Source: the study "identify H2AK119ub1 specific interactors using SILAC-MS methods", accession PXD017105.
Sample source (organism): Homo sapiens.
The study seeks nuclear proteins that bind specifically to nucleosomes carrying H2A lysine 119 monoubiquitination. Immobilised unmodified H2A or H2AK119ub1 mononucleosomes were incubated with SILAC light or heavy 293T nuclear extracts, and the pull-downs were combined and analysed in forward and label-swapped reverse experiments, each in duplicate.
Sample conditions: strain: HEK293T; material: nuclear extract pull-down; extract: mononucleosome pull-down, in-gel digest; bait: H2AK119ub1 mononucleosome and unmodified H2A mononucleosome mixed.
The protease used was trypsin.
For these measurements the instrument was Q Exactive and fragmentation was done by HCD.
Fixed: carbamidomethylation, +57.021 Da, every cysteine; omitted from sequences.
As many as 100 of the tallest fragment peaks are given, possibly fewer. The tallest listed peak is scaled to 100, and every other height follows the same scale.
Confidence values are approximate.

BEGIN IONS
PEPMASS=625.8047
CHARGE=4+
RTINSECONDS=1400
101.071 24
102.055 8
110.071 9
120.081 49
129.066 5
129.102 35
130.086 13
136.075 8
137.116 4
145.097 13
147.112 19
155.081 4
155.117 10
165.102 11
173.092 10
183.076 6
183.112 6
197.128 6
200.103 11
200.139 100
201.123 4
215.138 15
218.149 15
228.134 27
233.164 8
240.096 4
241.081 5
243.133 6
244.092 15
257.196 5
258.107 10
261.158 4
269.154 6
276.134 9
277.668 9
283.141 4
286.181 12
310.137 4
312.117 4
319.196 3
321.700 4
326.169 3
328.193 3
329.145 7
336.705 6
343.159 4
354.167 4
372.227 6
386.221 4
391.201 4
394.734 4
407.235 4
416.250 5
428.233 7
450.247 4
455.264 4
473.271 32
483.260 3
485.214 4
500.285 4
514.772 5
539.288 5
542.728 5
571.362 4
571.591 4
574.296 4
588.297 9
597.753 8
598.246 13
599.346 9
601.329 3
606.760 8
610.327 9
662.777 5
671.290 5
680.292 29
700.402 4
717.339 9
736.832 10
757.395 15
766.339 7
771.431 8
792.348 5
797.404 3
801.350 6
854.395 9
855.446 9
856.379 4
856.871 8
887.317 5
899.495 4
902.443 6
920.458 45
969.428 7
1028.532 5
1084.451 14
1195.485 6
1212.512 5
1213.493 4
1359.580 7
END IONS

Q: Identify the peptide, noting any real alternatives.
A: KKDQVTAQEIFQDN(deam)HEDGPTAK - 0.99

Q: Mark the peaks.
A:
101.07 imm Q
102.06 imm E
110.07 imm H
120.08 imm F
129.10 b2^2+
130.09 y1-17
145.10 TA-28 internal
147.11 y1
155.08 GP internal
173.09 TA internal
200.10 AQ internal
200.14 y2-18
201.12 y2-17
215.14 EI-28 internal
218.15 y2
228.13 y5-18^2+
233.16 IF-28 internal
240.10 QE-18 internal
243.13 EI internal
244.09 DQ internal
257.20 b2
258.11 QE internal
261.16 IF internal
276.13 FQ internal
319.20 y3
329.15 AQE internal
343.16 DQV internal
372.23 b3
386.22 b7^2+
416.25 y4
450.25 b8^2+
455.26 y5-18
473.27 y5
483.26 b4-17
485.21 y9^2+
500.29 b4
514.77 b9^2+
542.73 y10^2+
588.30 y6
597.75 y11-18^2+
598.25 y11-17^2+
599.35 b5
606.76 y11^2+
671.29 y12-18^2+
680.29 y12^2+
700.40 b6
717.34 y7
736.83 y13^2+
757.40 b13-18^2+
771.43 b7
792.35 y14-18^2+
801.35 y14^2+
854.40 y8
856.38 y15-18^2+
856.87 y15-17^2+
899.50 b8
969.43 y9
1028.53 b9
1084.45 y10
1195.49 y11-17
1212.51 y11
1359.58 y12